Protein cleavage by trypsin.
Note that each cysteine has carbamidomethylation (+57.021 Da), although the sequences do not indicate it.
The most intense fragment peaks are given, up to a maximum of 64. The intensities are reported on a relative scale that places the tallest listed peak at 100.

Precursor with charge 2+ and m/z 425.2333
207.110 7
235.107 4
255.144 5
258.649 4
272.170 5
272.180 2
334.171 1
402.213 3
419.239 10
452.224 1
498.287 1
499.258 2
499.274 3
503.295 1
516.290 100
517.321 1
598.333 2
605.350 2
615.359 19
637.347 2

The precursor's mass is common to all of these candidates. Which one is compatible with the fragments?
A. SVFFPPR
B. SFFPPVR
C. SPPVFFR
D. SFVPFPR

SFVPFPR, listed as D. Ion types: b and y; matched: 4 for A, 2 for B, 0 for C and 7 for D.

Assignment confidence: very strong, 99%
Peaks accounted for:
| m/z | ion |
|---|---|
| 207.110 | a2 |
| 235.107 | b2 |
| 255.144 | y2-NH3 |
| 258.649 | y4^2+ |
| 272.170 | y2 |
| 334.171 | b3 |
| 402.213 | y3-NH3 |
| 419.239 | y3 |
| 516.290 | y4 |
| 598.333 | y5-NH3 |
| 615.359 | y5 |